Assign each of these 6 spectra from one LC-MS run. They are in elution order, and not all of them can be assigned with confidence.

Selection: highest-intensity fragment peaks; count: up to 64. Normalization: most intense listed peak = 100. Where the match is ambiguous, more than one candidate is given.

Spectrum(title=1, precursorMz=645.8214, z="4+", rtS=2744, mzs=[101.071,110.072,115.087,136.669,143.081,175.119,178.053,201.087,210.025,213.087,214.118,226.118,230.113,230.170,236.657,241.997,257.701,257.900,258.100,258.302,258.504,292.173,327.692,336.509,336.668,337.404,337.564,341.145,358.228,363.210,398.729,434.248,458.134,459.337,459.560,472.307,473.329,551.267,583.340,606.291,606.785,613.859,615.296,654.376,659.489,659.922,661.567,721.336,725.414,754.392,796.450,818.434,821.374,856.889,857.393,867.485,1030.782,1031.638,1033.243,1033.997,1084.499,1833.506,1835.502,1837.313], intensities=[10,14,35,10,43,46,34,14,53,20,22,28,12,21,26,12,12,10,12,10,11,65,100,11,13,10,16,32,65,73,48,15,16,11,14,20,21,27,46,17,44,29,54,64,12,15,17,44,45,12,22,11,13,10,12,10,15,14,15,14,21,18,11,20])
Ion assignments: y1 +R 175.119; y9²⁺ 551.267; y10²⁺ +Q 615.296; y12²⁺ +PD 721.336; y14²⁺ +AE 821.374; y15²⁺ +A 856.889; b1 +[TMT6plex]-Q 358.228; b3 +PQ 583.340; b4 +A 654.376; b5 +A 725.414; b6 +A 796.450; b7 +A 867.485; y9-NH3 1084.499; y10-H2O²⁺ 606.291; y10-NH3²⁺ 606.785; internal AAA 214.118; internal PDQ 341.145; Q immonium 101.071; intact tag 230.170; y15²⁺ M+1 857.393
Proposed peptides:
  [TMT6plex]-QPQAAAAAAEPDQPQGEETRER isolated at M+1 (firm)
Molecular formula: C103[13C]4H172N33[15N]O40; Monoisotopic mass: 2578.2575 Da; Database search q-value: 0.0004; Measured neutral mass: 2579.256 Da (M+1 peak); Order not fixed by the main ion series: P2-Q3, A9-E10, P11-D12, P14-E21

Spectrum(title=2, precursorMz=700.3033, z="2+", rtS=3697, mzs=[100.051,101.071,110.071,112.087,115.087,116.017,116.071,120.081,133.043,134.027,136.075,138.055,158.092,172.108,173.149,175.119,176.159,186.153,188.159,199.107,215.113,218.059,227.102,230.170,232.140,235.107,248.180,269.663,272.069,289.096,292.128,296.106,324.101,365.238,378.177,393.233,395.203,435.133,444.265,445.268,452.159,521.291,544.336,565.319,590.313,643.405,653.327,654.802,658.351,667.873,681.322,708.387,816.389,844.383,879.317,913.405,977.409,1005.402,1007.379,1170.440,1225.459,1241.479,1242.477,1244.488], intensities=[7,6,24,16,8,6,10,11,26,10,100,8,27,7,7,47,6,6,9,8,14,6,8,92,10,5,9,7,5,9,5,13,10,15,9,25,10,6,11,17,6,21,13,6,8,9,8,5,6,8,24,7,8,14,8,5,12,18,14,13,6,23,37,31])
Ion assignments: nothing assigned
Proposed peptides: unidentified
Measured neutral mass: 1398.592 Da

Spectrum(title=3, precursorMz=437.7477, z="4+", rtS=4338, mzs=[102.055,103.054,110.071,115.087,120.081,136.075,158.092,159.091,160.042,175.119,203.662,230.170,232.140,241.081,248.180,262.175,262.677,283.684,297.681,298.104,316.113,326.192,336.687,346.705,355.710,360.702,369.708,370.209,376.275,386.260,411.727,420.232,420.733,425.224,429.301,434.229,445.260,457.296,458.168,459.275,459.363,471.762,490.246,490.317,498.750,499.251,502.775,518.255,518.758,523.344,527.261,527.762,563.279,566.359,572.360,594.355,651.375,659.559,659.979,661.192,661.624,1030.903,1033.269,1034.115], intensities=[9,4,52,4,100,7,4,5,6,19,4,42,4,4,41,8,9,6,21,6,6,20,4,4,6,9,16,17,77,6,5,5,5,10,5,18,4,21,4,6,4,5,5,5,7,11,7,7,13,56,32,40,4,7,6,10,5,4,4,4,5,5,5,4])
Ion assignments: y1 +K[TMT6plex] 376.275; y2 +F 523.344; y2²⁺ 262.175; b2 +[TMT6plex]-VG 386.260; b3 +A 457.296; b4 +H 594.355; b4²⁺ 297.681; b5 +G 651.375; b5²⁺ 326.192; b6²⁺ +S 369.708; b7²⁺ +E 434.229; b8²⁺ +E 498.750; b9²⁺ +G 527.261; b6-H2O²⁺ 360.702; b7-H2O²⁺ 425.224; b9-H2O²⁺ 518.255; a3 429.301; a4 566.359; internal EEG-H2O 298.104; internal EEG 316.113; E immonium 102.055; H immonium 110.071; F immonium 120.081; intact tag 230.170; y2²⁺ M+1 262.677; b6²⁺ M+1 370.209; b8²⁺ M+1 499.251; b9-H2O²⁺ M+1 518.758; b9²⁺ M+1 527.762
Proposed peptides:
  [TMT6plex]-VGAHGSEEGAVFK[TMT6plex] isolated at M+2 (firm)
Molecular formula: C72[13C]8H126N18[15N]2O23; Monoisotopic mass: 1744.9514 Da; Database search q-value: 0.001; Measured neutral mass: 1746.962 Da (M+2 peak); Order not fixed by the main ion series: V1-G2, A10-V11

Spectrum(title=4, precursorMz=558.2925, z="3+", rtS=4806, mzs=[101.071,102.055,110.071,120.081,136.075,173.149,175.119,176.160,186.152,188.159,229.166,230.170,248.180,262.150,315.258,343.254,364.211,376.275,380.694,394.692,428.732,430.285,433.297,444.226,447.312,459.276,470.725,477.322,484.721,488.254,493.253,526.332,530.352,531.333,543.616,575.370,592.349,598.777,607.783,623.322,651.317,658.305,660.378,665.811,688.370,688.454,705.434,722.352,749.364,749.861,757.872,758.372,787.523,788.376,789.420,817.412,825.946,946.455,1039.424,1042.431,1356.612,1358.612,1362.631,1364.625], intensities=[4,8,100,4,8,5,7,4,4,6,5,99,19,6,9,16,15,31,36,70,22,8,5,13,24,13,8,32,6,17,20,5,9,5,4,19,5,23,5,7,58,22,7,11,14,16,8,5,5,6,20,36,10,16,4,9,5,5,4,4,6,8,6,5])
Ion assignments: y1 +K[TMT6plex] 376.275; y2 +T 477.322; y3 +D 592.349; y4 +L 705.434; y5²⁺ +E[Cation:Na] 428.732; y6²⁺ +E 493.253; y9²⁺ +SEE 665.811; b1 +[TMT6plex]-I 343.254; b2 +S 430.285; b4 +EE 688.370; b5 +E 817.412; a1 315.258; a3 531.333; a4 660.378; a5 789.420; E immonium 102.055; intact tag 230.170
Proposed peptides:
  [TMT6plex]-ISEEEELDTK[TMT6plex] with a sodium ion in place of a proton (+21.982 Da); the site is not settled (good)
Measured neutral mass: 1671.856 Da

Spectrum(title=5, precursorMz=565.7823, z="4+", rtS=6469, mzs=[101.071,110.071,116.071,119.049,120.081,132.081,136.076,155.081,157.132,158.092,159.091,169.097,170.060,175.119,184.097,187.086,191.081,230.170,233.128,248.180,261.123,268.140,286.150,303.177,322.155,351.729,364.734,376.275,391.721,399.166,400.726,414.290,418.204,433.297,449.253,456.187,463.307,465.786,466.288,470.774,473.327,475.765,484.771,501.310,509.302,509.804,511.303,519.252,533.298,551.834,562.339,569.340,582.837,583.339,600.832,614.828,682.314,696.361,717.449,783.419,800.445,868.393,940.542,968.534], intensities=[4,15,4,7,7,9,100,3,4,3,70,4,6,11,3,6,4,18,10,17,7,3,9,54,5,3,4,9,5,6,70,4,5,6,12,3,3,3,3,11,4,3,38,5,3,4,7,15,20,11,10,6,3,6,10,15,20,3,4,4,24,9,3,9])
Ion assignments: y1 +R 175.119; y2 +Q 303.177; y3 +D 418.204; y4 +T 519.252; y5 +Y 682.314; y6 +W 868.393; b5 800.445; b5²⁺ 400.726; b6²⁺ +P 449.253; b7 +A 968.534; b7²⁺ 484.771; b8²⁺ +P 533.298; b9²⁺ +Y 614.828; b10²⁺ +Y 696.361; y1-NH3 158.092; y2-NH3 286.150; b5-NH3 783.419; b5-H2O²⁺ 391.721; b7-H2O²⁺ 475.765; a7 940.542; internal PA 169.097; internal PY-CO 233.128; internal PY 261.123; Q immonium 101.071; Y immonium 136.076; W immonium 159.091; intact tag 230.170
Proposed peptides:
  [TMT6plex]-REGIDPAPYYWYTDQR isolated at M+1 (firm)
Molecular formula: C101[13C]4H148N25[15N]O30; Monoisotopic mass: 2258.0959 Da; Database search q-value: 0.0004; Measured neutral mass: 2259.100 Da (M+1 peak); Order not fixed by the main ion series: R1-D5

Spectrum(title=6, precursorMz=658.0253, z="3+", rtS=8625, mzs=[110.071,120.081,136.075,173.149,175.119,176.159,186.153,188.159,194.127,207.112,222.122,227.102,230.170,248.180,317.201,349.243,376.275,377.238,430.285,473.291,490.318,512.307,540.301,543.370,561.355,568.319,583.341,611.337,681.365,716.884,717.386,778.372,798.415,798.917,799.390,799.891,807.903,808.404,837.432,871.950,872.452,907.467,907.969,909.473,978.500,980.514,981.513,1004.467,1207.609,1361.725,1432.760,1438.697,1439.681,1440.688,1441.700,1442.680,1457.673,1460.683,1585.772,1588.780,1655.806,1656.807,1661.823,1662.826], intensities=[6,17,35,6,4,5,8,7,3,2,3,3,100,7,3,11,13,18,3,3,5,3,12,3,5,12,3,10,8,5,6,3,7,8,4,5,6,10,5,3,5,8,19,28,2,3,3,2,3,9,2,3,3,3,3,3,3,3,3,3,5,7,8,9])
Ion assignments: nothing assigned
Proposed peptides: no peptide assigned
Measured neutral mass: 1971.054 Da

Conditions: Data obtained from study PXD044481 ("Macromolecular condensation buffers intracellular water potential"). The origin of the sample is Mus musculus. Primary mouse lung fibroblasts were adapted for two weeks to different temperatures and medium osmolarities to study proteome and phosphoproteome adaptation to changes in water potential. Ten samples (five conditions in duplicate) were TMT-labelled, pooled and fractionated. Experimental condition: material: primary lung fibroblasts; tmt channels: control, hypoosmotic, hyperosmotic, low temperature, high temperature (duplicates) mixed in one run. The proteins were cleaved with trypsin. Peptides were fragmented with HCD and the spectra were recorded on Q Exactive.